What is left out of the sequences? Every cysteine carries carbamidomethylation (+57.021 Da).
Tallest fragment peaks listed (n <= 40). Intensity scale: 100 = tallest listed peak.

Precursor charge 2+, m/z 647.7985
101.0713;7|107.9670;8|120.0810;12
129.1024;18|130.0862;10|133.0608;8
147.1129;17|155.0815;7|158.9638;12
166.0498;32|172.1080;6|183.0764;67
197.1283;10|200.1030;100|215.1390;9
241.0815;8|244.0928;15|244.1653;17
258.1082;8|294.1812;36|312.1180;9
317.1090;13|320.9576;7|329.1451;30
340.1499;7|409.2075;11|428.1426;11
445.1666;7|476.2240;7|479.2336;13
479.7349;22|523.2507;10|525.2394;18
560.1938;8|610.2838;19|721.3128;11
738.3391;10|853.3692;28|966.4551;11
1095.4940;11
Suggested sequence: AQEIDQSNDFK
Confidence: 99%
Chemical formula: C54H83N15O22
Calculated monoisotopic mass: 1293.5837 Da
Explained intensity: 70%
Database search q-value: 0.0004
Precursor neutral mass: 1293.582 Da
Order not shown by the fragments: A1-Q2
Annotation: 147.1129 (y1), 294.1812 (y2), 409.2075 (y3), 523.2507 (y4), 610.2838 (y5), 738.3391 (y6), 853.3692 (y7), 966.4551 (y8), 1095.4940 (y9), 200.1030 (b2), 329.1451 (b3), 129.1024 (y1-H2O), 130.0862 (y1-NH3), 721.3128 (y6-NH3), 183.0764 (b2-NH3), 312.1180 (b3-NH3), 172.1080 (a2), 244.0928 (int DQ), 258.1082 (int QE), 317.1090 (int SND), 445.1666 (int DQSN), 101.0713 (imm(Q)), 120.0810 (imm(F))

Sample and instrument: The sample was taken from Rattus norvegicus. Sample conditions: method: nanoLC-MS/MS, data-dependent acquisition, label-free. The peptides come from proteins digested with trypsin.